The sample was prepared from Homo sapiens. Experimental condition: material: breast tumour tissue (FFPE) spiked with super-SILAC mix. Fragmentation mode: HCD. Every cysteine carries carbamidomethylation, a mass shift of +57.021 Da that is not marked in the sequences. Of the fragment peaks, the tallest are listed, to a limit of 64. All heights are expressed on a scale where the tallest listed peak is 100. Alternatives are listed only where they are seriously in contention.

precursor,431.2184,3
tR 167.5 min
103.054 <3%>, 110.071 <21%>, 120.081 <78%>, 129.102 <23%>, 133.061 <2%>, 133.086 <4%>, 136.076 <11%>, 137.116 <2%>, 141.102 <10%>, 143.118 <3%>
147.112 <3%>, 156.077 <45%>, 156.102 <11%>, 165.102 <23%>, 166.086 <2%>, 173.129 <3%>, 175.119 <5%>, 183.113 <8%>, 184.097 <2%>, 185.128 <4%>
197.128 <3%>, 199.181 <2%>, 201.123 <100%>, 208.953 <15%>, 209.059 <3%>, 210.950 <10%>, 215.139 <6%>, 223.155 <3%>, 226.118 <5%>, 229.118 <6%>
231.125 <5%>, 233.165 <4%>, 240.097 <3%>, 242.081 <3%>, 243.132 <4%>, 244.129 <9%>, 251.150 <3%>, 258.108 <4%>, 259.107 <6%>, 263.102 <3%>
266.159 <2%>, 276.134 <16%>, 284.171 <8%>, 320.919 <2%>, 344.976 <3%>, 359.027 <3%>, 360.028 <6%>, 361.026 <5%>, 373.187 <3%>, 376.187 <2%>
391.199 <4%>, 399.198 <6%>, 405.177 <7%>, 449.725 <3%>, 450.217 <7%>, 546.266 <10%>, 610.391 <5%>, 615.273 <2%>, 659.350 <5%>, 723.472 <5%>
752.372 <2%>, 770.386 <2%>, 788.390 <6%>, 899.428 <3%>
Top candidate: DIFQEIFDKH
Assignment confidence: 99%
Molecular formula: C60H86N14O18; Theoretical neutral mass: 1290.6245 Da; Precursor error: +6.9 ppm; Matched intensity: 63%; Protein match: Isocitrate dehydrogenase [NADP], mitochondrial (IDH2, P48735); Protein positions: 264-273; Neutral mass: 1290.633 Da; Order not fixed by the main ion series: D1-I2
Marked peaks: 110.071 (immonium H), 120.081 (immonium F), 156.077 (y1+), 201.123 (a2+), 215.139 (EI-CO internal), 229.118 (b2+), 240.097 (QE-H2O internal), 243.132 (EI internal), 244.129 (DK internal), 258.108 (QE internal), 263.102 (FD internal), 266.159 (y2-H2O+), 276.134 (FQ internal), 284.171 (y2+), 376.187 (b3+), 391.199 (FDK internal), 399.198 (y3+), 405.177 (FQE internal), 449.725 (y7-H2O++), 450.217 (y7-NH3++), 546.266 (y4+), 615.273 (b5-H2O+), 659.350 (y5+), 770.386 (y6-H2O+), 788.390 (y6+), 899.428 (y7-NH3+)